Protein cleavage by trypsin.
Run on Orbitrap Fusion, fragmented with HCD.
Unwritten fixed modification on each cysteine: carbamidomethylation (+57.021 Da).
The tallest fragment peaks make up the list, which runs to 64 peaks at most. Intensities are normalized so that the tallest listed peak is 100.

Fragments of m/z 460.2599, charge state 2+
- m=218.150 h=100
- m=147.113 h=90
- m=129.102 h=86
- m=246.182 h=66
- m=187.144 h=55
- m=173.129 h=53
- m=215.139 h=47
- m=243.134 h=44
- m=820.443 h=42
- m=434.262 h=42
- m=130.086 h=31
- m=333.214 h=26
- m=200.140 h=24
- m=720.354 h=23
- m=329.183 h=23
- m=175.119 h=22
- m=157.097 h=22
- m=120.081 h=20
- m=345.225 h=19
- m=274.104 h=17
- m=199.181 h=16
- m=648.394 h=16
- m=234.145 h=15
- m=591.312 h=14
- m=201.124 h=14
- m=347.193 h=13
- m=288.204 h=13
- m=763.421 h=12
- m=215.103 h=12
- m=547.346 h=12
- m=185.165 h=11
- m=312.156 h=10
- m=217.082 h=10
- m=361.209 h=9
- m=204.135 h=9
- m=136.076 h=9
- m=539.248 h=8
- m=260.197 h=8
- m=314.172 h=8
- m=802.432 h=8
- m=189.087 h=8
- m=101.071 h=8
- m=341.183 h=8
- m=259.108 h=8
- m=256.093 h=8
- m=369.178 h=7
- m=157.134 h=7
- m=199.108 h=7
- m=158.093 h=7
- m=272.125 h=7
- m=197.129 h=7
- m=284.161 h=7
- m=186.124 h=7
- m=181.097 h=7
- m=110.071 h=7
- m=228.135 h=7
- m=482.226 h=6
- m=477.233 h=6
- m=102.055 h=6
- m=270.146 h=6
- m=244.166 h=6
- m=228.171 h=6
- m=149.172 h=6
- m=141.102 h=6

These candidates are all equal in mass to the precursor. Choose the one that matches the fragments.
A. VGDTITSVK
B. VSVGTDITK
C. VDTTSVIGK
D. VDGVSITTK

Answer: A
Matching b and y ions: 10 for A, 2 for B, 4 for C and 5 for D.

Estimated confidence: 99%
Fragment assignments: [(129.102, "a2+"), (130.086, "y1-NH3+"), (147.113, "y1+"), (157.097, "b2+"), (228.171, "y2-H2O+"), (246.182, "y2+"), (256.093, "int GDT-H2O"), (272.125, "b3+"), (274.104, "int GDT"), (333.214, "y3+"), (434.262, "y4+"), (547.346, "y5+"), (648.394, "y6+"), (763.421, "y7+"), (802.432, "y8-H2O+"), (820.443, "y8+")]